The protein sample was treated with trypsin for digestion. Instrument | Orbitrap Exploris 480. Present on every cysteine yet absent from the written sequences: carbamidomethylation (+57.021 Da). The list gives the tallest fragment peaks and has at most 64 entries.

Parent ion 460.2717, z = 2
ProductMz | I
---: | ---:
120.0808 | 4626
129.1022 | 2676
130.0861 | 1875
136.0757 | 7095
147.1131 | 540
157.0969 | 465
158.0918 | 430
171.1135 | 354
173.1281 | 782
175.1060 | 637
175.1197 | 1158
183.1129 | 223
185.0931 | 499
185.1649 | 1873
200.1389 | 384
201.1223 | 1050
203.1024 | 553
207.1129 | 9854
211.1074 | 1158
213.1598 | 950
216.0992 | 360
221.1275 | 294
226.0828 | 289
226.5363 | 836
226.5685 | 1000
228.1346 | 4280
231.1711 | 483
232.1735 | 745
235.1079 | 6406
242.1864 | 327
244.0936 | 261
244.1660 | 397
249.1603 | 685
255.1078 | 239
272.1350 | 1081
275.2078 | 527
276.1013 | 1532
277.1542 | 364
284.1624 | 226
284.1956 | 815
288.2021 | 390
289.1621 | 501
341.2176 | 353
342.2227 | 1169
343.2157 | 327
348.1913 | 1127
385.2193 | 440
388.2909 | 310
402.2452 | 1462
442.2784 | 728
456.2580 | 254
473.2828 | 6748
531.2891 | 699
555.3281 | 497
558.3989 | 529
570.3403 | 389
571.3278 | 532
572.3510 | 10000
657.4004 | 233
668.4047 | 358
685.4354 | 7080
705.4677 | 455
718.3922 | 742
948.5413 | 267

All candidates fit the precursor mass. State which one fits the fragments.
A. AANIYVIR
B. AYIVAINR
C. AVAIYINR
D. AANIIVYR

B, sequence AYIVAINR. Matched b and y ions: 2 for A, 8 for B, 4 for C and 1 for D.

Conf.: 99%
What each peak is:
175.1197,y1 +R
289.1621,y2 +N
402.2452,y3 +I
473.2828,y4 +A
572.3510,y5 +V
685.4354,y6 +I
235.1079,b2 +AY
348.1913,b3 +I
158.0918,y1-NH3
272.1350,y2-NH3
385.2193,y3-NH3
456.2580,y4-NH3
555.3281,y5-NH3
668.4047,y6-NH3
207.1129,a2
171.1135,int. VA
185.1649,int. IV-CO
200.1389,int. IN-CO
213.1598,int. IV
228.1346,int. IN
249.1603,int. YI-CO
277.1542,int. YI
284.1956,int. IVA
136.0757,Y immonium